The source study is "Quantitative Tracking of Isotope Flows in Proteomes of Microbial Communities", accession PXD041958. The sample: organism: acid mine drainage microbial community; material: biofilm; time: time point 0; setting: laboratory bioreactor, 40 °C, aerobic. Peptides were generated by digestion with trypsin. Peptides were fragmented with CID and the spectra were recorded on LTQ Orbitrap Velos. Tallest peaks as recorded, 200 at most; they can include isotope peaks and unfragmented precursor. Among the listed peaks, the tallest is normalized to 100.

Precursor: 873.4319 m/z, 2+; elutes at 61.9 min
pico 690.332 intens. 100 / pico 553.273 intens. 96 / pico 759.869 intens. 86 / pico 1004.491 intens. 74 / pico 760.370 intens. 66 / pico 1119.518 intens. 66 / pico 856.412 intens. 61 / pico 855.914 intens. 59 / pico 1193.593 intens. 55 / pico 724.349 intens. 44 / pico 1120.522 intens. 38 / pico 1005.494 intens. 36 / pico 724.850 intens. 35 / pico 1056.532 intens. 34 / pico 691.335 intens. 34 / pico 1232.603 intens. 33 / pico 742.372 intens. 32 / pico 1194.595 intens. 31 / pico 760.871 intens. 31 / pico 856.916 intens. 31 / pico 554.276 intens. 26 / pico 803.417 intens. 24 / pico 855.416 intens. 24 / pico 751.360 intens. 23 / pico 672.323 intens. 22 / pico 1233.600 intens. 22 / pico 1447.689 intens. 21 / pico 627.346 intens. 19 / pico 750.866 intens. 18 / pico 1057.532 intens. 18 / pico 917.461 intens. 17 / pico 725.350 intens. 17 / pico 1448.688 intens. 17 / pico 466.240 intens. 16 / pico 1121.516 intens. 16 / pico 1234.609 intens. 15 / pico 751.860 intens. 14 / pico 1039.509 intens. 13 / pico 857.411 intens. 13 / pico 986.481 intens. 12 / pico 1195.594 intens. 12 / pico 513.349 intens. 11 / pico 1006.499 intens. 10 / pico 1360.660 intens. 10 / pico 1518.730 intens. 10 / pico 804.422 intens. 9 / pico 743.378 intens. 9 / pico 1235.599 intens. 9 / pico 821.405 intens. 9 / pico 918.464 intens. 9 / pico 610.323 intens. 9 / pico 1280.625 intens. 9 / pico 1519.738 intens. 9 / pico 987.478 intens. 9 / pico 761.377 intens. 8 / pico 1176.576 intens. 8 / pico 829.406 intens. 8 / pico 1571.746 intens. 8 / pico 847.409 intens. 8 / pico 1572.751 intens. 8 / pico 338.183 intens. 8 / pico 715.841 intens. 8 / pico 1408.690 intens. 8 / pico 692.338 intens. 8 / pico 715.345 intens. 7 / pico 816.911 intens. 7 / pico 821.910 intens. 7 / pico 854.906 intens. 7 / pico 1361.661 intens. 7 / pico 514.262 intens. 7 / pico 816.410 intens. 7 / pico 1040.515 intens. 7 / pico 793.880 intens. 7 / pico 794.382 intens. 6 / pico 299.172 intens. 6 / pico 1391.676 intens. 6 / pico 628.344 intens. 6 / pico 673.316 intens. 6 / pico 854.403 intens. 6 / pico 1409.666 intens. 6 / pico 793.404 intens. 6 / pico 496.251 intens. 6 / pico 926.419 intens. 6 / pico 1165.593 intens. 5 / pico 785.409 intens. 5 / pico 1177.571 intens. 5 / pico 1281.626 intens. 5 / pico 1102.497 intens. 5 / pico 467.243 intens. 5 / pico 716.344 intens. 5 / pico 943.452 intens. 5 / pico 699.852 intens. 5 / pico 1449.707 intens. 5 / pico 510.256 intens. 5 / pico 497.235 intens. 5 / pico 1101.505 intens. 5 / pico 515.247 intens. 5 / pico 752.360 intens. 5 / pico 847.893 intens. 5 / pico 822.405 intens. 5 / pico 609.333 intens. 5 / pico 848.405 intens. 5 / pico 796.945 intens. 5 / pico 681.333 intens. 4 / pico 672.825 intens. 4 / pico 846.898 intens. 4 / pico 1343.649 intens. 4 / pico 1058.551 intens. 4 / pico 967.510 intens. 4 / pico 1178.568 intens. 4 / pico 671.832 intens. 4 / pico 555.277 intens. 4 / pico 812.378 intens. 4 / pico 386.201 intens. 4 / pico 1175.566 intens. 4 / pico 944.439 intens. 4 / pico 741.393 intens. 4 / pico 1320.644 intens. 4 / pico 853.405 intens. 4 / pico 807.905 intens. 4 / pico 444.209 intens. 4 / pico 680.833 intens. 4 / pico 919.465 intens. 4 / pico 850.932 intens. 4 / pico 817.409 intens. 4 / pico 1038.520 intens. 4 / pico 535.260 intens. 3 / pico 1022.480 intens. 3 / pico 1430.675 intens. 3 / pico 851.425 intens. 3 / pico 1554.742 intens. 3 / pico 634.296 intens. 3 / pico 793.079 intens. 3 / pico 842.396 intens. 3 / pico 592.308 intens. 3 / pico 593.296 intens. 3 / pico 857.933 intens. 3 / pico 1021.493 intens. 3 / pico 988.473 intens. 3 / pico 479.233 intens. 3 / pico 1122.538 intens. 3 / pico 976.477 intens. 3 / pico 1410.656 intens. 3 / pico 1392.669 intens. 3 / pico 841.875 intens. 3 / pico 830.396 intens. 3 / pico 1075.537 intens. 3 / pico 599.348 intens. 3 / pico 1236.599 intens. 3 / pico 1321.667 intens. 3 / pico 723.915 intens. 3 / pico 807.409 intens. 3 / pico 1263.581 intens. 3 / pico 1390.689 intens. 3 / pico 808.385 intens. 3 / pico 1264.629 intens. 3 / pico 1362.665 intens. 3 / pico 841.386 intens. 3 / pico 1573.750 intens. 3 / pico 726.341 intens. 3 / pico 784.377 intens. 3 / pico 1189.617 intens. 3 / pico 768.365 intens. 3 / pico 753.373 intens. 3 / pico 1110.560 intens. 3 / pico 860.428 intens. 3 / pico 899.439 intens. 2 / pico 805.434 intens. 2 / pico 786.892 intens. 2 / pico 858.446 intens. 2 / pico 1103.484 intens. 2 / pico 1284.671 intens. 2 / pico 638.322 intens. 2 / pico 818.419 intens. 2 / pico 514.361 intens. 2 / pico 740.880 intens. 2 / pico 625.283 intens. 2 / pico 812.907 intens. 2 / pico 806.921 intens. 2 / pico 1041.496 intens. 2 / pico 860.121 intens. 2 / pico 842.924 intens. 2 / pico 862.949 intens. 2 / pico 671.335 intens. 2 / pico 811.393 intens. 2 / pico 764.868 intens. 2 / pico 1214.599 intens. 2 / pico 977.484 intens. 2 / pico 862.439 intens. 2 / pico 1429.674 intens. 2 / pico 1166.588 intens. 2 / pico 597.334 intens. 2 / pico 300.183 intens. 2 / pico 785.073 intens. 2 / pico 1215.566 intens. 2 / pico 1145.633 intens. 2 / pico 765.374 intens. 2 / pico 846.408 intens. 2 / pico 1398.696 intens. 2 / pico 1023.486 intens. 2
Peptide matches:
* NIASQLDSNIHSQYR	0.99
Modifications: none; Chemical formula: C73H116N24O26; Mass error: -0.0 ppm; Cleavages seen: 14 of 14
Labelled peaks: 299.172 = b_3, 338.183 = y_2, 386.201 = b_4, 444.209 = int. SQLD, 466.240 = y_3, 467.243 = y_3 isotope, 496.251 = b_5-H2O, 497.235 = b_5-NH3, 514.262 = b_5, 535.260 = y_4-H2O, 553.273 = y_4, 554.276 = y_4 isotope, 555.277 = y_4 2nd isotope, 599.348 = a_6, 609.333 = b_6-H2O, 610.323 = b_6-NH3, 627.346 = b_6, 628.344 = b_6 isotope, 671.832 = y_11-H2O++, 672.323 = y_5-H2O, 680.833 = y_11++, 681.333 = y_11++ isotope, 690.332 = y_5, 691.335 = y_5 isotope, 692.338 = y_5 2nd isotope, 715.345 = y_12-H2O++, 715.841 = y_12-NH3++, 716.344 = y_12-NH3++ isotope, 724.349 = y_12++, 724.850 = y_12++ isotope, 725.350 = y_12++ 2nd isotope, 742.372 = b_7, 743.378 = b_7 isotope, 750.866 = y_13-H2O++, 751.360 = y_13-NH3++, 751.860 = y_13-NH3++ isotope, 752.360 = y_13-NH3++ 2nd isotope, 759.869 = y_13++, 760.370 = y_13++ isotope, 760.871 = y_13++ 2nd isotope, 761.377 = y_13++ 3rd isotope, 785.409 = y_6-H2O, 803.417 = y_6, 804.422 = y_6 isotope, 807.409 = y_14-H2O++, 807.905 = y_14-NH3++, 811.393 = b_8-H2O, 812.378 = b_8-NH3, 816.410 = y_14++, 816.911 = y_14++ isotope, 817.409 = y_14++ 2nd isotope, 829.406 = b_8, 917.461 = y_7, 918.464 = y_7 isotope, 919.465 = y_7 2nd isotope, 926.419 = b_9-NH3, 943.452 = b_9, 986.481 = y_8-H2O, 987.478 = y_8-H2O isotope, 988.473 = y_8-H2O 2nd isotope, 1004.491 = y_8, 1005.494 = y_8 isotope, 1006.499 = y_8 2nd isotope, 1038.520 = b_10-H2O, 1039.509 = b_10-NH3, 1040.515 = b_10-NH3 isotope, 1056.532 = b_10, 1057.532 = b_10 isotope, 1101.505 = y_9-H2O, 1102.497 = y_9-NH3, 1119.518 = y_9, 1120.522 = y_9 isotope, 1121.516 = y_9 2nd isotope, 1165.593 = a_11, 1166.588 = a_11 isotope, 1193.593 = b_11, 1194.595 = b_11 isotope, 1195.594 = b_11 2nd isotope, 1214.599 = y_10-H2O, 1215.566 = y_10-NH3, 1232.603 = y_10, 1233.600 = y_10 isotope, 1234.609 = y_10 2nd isotope, 1280.625 = b_12, 1281.626 = b_12 isotope, 1360.660 = y_11, 1361.661 = y_11 isotope, 1362.665 = y_11 2nd isotope, 1408.690 = b_13, 1429.674 = y_12-H2O, 1430.675 = y_12-NH3, 1447.689 = y_12, 1448.688 = y_12 isotope, 1518.730 = y_13, 1519.738 = y_13 isotope, 1571.746 = b_14, 1572.751 = b_14 isotope, 1573.750 = b_14 2nd isotope